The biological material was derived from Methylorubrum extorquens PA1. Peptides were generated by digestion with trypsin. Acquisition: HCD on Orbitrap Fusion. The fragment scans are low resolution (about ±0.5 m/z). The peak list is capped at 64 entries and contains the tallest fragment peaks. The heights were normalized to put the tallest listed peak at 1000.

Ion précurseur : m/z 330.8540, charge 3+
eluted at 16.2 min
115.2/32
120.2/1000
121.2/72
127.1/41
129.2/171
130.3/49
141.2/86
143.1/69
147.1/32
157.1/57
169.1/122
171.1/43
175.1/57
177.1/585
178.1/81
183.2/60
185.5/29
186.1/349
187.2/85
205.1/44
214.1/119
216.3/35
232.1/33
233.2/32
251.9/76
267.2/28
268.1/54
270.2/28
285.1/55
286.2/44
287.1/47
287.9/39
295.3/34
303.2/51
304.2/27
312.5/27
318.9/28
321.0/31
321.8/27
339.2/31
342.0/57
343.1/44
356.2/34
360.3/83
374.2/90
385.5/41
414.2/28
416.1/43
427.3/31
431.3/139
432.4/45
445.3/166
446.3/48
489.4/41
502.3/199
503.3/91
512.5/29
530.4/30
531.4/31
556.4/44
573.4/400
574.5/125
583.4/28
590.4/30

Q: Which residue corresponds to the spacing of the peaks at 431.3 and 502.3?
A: The interval measures 71.0 and matches alanine (A), residue mass 71.0.

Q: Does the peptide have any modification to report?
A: None to report.

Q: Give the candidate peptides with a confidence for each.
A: GFNVAAAGRK, almost certain

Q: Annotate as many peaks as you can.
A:
m/z 120.2: imm(F)
m/z 177.1: a2
m/z 573.4: y6
m/z 502.3: y5
m/z 129.2: y1-H2O
m/z 431.3: y4
m/z 574.5: y6 iso1
m/z 503.3: y5 iso1
m/z 360.3: y3
m/z 303.2: y2
m/z 432.4: y4 iso1
m/z 205.1: b2
m/z 489.4: b5
m/z 147.1: y1

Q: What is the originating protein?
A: Lytic murein transglycosylase (BK022_13085, A0A1S1P5H7), residues 243 to 252 (other genes whose proteins hold it: 1).

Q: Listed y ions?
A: y1, y2, y3, y4, y5 and y6.

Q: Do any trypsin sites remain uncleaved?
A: 1 skipped, after R9.